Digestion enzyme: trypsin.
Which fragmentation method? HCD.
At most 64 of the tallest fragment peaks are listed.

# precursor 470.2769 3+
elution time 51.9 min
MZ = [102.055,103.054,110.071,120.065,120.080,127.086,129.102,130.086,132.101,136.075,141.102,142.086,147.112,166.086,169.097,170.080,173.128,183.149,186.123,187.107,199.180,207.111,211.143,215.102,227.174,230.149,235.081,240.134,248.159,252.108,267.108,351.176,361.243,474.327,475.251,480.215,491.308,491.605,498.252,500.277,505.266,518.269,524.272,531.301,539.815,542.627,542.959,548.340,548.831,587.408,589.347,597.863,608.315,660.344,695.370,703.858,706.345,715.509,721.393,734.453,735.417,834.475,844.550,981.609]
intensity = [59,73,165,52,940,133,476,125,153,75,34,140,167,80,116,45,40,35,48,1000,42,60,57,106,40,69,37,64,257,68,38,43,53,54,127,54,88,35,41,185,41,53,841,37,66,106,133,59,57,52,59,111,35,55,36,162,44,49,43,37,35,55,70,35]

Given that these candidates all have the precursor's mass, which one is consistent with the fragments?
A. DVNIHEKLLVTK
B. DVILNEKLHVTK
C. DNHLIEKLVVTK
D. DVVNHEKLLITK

D fits best. Matches (b and y ions) = 5 for A, 4 for B, 3 for C and 11 for D.

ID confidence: 99%
Fragment assignments: 187.11 is a2 | 129.10 is y1-H2O | 248.16 is y2 | 147.11 is y1 | 110.07 is immonium H | 130.09 is y1-NH3 | 597.86 is y10^2+ | 215.10 is b2 | 491.31 is y8^2+ | 844.55 is y7 | 230.15 is y2-H2O | 539.82 is y9-NH3^2+ | 102.06 is immonium E | 589.35 is y10-NH3^2+ | 474.33 is y4 | 480.22 is int VNHE | 361.24 is y3 | 587.41 is y5 | 715.51 is y6 | 351.18 is int VNH | 981.61 is y8